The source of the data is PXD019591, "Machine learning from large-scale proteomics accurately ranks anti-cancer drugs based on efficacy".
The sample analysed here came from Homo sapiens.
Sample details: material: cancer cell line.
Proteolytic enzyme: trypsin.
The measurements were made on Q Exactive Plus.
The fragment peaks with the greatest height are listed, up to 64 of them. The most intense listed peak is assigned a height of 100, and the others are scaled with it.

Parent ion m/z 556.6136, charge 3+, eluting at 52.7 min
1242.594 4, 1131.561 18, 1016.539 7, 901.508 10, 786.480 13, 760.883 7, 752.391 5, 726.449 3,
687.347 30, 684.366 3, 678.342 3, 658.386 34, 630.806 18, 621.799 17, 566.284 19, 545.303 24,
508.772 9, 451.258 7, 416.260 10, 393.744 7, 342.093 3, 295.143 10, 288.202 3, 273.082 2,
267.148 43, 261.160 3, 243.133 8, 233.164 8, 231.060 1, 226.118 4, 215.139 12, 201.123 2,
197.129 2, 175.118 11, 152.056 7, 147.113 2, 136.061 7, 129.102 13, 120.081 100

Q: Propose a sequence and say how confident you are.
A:
  FFLEDDDKLEQIR, 99%

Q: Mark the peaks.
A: 175.118 = y1 | 288.202 = y2 | 416.260 = y3 | 545.303 = y4 | 658.386 = y5 | 786.480 = y6 | 393.744 = y6 2+ | 901.508 = y7 | 451.258 = y7 2+ | 1016.539 = y8 | 508.772 = y8 2+ | 1131.561 = y9 | 566.284 = y9 2+ | 630.806 = y10 2+ | 687.347 = y11 2+ | 760.883 = y12 2+ | 295.143 = b2 | 1242.594 = y10-H2O | 621.799 = y10-H2O 2+ | 678.342 = y11-H2O 2+ | 267.148 = a2 | 215.139 = internal LE-CO | 231.060 = internal DD | 233.164 = internal FL-CO | 243.133 = internal LE | 261.160 = internal FL | 120.081 = Imm-F

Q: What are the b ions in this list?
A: b2.

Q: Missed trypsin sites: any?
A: 1 skipped, after K8.

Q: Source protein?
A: Tryptophan--tRNA ligase, cytoplasmic (WARS1, P23381), residues 405 to 417.

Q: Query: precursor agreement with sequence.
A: The deviation from the calculated m/z of 556.6140 is -0.8 ppm.